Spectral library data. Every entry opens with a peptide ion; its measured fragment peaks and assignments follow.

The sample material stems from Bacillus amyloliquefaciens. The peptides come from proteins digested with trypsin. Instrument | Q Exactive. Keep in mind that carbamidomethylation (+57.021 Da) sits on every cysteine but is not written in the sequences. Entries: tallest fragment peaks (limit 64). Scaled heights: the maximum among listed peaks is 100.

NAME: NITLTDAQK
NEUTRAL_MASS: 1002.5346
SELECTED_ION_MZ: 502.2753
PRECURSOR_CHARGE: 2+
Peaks
200.139 : 100 [a2]
776.412 : 62 [y7]
562.282 : 23 [y5]
155.117 : 20
183.112 : 19
228.135 : 16 [b2]
187.144 : 8
110.071 : 8
551.260 : 8
147.112 : 8 [y1]
675.370 : 7 [y6]
729.367 : 7 [b7]
141.102 : 7
143.118 : 7
728.371 : 6
834.421 : 6
461.238 : 6 [y4]
169.558 : 6
458.447 : 5
134.067 : 5
257.159 : 5 [y2-H2O]
569.308 : 5
550.242 : 5
END
Assignment confidence: secure

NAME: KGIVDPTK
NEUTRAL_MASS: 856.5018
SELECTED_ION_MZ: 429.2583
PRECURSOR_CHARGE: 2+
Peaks
129.102 : 100 [y1-H2O]
345.213 : 75 [y3]
614.326 : 58
499.299 : 45
329.193 : 39
729.413 : 31 [y7]
147.113 : 31 [y1]
513.304 : 29 [b5]
120.081 : 26
129.066 : 24
534.269 : 24
110.072 : 21
244.166 : 20
175.119 : 20
130.086 : 20 [y1-NH3]
312.166 : 19
248.161 : 17 [y2]
226.119 : 17
136.076 : 16
199.108 : 14
171.113 : 14
209.092 : 13
102.055 : 11
387.200 : 11
258.156 : 11
322.153 : 10
496.279 : 10 [b5-NH3]
327.202 : 9 [y3-H2O]
240.099 : 8
223.108 : 8
451.200 : 8
195.077 : 7
494.310 : 7
598.265 : 7
460.240 : 7 [y4]
414.226 : 6
169.097 : 6 [b2-NH3]
359.155 : 6
212.103 : 6
101.108 : 6 [a1]
371.715 : 6
711.407 : 6 [b7]
244.129 : 6
495.295 : 6 [b5-H2O]
113.071 : 5
184.108 : 5
158.092 : 5
156.077 : 5
369.188 : 5
342.144 : 5
420.746 : 5 [precursor-NH3(2+)]
657.369 : 5
230.150 : 5 [y2-H2O]
251.151 : 5
398.277 : 5 [b4]
181.097 : 5
299.208 : 4 [b3]
672.393 : 4 [y6]
271.213 : 4 [a3]
341.147 : 4
485.315 : 3
231.113 : 3
143.118 : 3
282.181 : 2 [b3-NH3]
END
Assignment confidence: secure

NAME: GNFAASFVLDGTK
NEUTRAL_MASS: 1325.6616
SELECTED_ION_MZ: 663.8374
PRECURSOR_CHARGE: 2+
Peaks
120.081 : 100 [imm. F]
172.072 : 47 [b2]
937.498 : 34 [y9]
866.461 : 32 [y8]
305.184 : 23 [y3]
319.140 : 22 [b3]
533.293 : 22 [y5]
1008.532 : 21 [y10]
136.076 : 19
420.209 : 18 [y4]
274.118 : 14
155.045 : 14 [b2-NH3]
728.370 : 14
127.050 : 13
1007.462 : 12
147.113 : 11 [y1]
779.428 : 11 [y7]
129.102 : 11 [y1-H2O]
345.156 : 11
219.113 : 10 [int FA]
892.432 : 10
235.108 : 10 [int SF]
632.357 : 9 [y6]
1211.555 : 5
191.118 : 5 [int FA-CO]
334.177 : 5 [int SFV]
565.308 : 5
405.211 : 4 [int ASFV]
919.478 : 4
219.149 : 4
302.114 : 4 [b3-NH3]
515.283 : 4 [y5-H2O]
288.134 : 4
1091.480 : 3
1309.394 : 3
891.426 : 3
197.128 : 3
373.151 : 3 [b4-NH3]
598.038 : 3
177.103 : 3
141.066 : 3
248.160 : 3 [y2]
109.423 : 3
102.956 : 3
494.272 : 2
214.155 : 2
432.706 : 2
240.162 : 2
544.150 : 2
158.154 : 2
END
Assignment confidence: secure